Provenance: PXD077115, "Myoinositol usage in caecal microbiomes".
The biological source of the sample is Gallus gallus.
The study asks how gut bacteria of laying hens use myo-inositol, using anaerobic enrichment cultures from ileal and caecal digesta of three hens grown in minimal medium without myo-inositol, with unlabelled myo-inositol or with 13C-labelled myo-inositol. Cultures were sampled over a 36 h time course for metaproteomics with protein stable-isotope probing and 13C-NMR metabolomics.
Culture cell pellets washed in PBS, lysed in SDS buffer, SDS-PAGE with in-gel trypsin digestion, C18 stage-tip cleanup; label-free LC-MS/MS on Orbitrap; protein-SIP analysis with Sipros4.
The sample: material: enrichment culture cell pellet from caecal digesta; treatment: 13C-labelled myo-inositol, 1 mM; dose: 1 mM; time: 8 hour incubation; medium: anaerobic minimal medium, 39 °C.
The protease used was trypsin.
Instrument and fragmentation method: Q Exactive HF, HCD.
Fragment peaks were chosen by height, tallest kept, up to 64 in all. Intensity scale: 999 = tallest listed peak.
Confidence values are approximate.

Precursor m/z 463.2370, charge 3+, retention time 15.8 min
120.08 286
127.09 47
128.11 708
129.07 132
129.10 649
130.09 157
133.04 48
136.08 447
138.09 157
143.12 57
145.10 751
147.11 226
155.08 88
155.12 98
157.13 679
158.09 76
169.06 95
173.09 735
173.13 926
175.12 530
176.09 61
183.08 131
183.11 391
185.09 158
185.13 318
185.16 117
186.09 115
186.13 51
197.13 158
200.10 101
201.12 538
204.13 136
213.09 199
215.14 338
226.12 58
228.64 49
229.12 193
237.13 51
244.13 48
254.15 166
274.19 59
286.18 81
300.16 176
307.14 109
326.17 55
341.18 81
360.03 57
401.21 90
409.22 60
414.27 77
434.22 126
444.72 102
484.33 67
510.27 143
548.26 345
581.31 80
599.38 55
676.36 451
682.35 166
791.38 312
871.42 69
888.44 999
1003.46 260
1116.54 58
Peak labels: 175.12 is y1, 274.19 is y2, 434.22 is y3, 548.26 is y4, 676.36 is y5, 791.38 is y6, 888.44 is y7, 444.72 is y7 2+, 1003.46 is y8, 1116.54 is y9, 201.12 is b2, 158.09 is y1-NH3, 871.42 is y7-NH3, 183.11 is b2-H2O, 254.15 is b3-H2O, 173.13 is a2, 286.18 is int TAL, 300.16 is int ALD, 326.17 is int LDP, 341.18 is int PDK, 401.21 is int TALD, 133.04 is Imm-C(cam)
Ranked matches:
#1 VTALDPDKNC[+57.0215]VR, probability 99%
Modified residues: carbamidomethylation on C10
Elemental formula: C57H98N18O20S
Theoretical neutral mass: 1386.6925 Da
Matched intensity: 41%
Cleavages seen: 10 of 11
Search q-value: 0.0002
Source protein: Sulfide:quinone oxidoreductase, mitochondrial (SQOR, A0A8V0YSC1)
Position in protein: 118-129
Organism: Gallus gallus
Residues the ladder does not order: V1-T2